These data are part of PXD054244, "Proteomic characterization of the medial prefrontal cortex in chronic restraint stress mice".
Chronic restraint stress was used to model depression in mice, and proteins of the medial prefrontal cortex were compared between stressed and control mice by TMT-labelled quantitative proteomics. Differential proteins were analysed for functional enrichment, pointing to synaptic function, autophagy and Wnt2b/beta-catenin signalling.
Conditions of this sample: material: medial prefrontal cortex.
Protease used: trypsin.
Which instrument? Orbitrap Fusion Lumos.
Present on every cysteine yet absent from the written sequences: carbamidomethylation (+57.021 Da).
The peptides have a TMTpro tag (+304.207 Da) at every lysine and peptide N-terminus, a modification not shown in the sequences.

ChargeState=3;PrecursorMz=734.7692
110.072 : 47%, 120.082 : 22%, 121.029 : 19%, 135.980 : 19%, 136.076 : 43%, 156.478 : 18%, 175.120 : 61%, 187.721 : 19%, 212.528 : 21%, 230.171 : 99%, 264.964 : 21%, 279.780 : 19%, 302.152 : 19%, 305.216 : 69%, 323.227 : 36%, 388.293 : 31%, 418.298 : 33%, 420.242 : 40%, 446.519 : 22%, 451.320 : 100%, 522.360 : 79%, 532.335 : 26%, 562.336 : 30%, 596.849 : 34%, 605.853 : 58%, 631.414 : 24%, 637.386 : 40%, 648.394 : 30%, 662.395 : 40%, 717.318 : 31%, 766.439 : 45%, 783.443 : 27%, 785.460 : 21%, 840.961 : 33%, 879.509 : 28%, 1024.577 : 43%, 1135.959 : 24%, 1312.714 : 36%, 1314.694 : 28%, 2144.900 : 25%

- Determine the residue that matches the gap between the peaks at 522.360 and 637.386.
  With a residue mass of 115.027, aspartate (D) matches the gap of 115.026.

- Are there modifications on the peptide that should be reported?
  No modifications to list.

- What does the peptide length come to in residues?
  The peptide has 12 residues.

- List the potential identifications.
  {"DKSPSSLLEDAK": "99%"}

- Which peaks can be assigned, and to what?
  {"451.320": "y1", "522.360": "y2", "637.386": "y3", "766.439": "y4", "879.509": "y5", "420.242": "b1", "562.336": "b5²⁺", "605.853": "b6²⁺", "662.395": "b7²⁺", "840.961": "b10²⁺", "596.849": "b6-H2O²⁺", "305.216": "intact tag"}

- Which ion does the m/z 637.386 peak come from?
  It is y3 at m/z 637.386: the last 3 residues (DAK), charge 1+.

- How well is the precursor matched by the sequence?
  Referenced to the computed m/z of 734.7648, the error is +6.0 ppm.